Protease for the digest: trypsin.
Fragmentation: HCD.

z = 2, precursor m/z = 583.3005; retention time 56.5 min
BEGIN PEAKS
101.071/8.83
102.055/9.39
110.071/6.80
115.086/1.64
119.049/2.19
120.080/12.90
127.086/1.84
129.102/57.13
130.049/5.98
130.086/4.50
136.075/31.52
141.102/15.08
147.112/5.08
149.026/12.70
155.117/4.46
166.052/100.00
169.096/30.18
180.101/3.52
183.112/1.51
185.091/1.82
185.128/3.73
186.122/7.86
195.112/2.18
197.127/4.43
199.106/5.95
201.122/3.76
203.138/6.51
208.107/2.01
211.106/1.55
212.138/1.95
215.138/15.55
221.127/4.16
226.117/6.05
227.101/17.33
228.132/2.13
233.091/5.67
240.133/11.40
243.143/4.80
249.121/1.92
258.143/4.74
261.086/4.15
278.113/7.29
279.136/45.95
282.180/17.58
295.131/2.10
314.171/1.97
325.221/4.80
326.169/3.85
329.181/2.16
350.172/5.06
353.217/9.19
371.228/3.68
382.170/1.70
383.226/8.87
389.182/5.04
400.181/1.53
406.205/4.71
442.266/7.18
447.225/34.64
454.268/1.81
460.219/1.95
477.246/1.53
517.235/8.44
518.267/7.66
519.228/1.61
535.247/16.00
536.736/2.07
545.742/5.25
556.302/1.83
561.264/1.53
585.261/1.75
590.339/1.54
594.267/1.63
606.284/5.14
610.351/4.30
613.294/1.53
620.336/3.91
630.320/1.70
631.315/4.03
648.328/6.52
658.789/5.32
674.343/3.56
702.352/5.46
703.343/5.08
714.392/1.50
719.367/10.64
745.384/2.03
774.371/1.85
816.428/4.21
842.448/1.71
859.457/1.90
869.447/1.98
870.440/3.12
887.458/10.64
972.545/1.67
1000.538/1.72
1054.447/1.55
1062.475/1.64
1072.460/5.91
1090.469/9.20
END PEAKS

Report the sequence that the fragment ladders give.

The precursor is at m/z 583.3005, its charge is 2+, and its neutral mass is 1164.586 Da.

The y series goes from the C-terminus, and its starting value is water plus a proton (19.018):
y1 166.052: +147.034 = M(+15.99)
y2 279.136: +113.084 = L/I
y3 350.172: +71.036 = A
y4 447.225: +97.053 = P
y5 518.267: +71.042 = A
Final y -> MH+: 647.33 = an unresolved gap

b ions read from the N-terminal end; the starting point is a proton (1.007):
b2 278.113: +277.106 = tentatively N + Y, order unknown
b3 406.205: +128.092 = K
b4 535.247: +129.042 = E
b5 648.328: +113.081 = L/I
b6 719.367: +71.039 = A
b7 816.428: +97.061 = P
b8 887.458: +71.030 = A
b9 1000.538: +113.080 = L/I
How far from the last b ion to MH+ minus water? 147.05 = M(+15.99)

Putting the steps together: [277.106]KELAPALM(ox). This is not a full sequence. Leu and Ile weigh the same, so both are written L.

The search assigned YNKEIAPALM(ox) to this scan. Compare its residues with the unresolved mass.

YN weighs 277.106, for the gap of 277.106.
Whole peptide: calculated 1164.585 Da, measured 1164.586.

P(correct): 99%
Ions assigned:
102.055	imm. E
136.075	imm. Y
141.102	int. AP-CO
166.052	y(1)+
169.096	int. AP
185.128	int. IA
215.138	y(2)-CH4SO+
240.133	int. APA
243.143	int. NK
258.143	int. KE
261.086	b(2)-NH3+
278.113	b(2)+
279.136	y(2)+
282.180	int. IAP
314.171	int. EIA
350.172	y(3)+
353.217	int. IAPA
371.228	int. KEI
383.226	y(4)-CH4SO+
389.182	b(3)-NH3+
406.205	b(3)+
442.266	int. KEIA
447.225	y(4)+
517.235	b(4)-H2O+
518.267	y(5)+
535.247	b(4)+
620.336	a(5)+
630.320	b(5)-H2O+
631.315	b(5)-NH3+
648.328	b(5)+
702.352	b(6)-NH3+
719.367	b(6)+
816.428	b(7)+
859.457	a(8)+
869.447	b(8)-H2O+
870.440	b(8)-NH3+
887.458	b(8)+
972.545	a(9)+
1000.538	b(9)+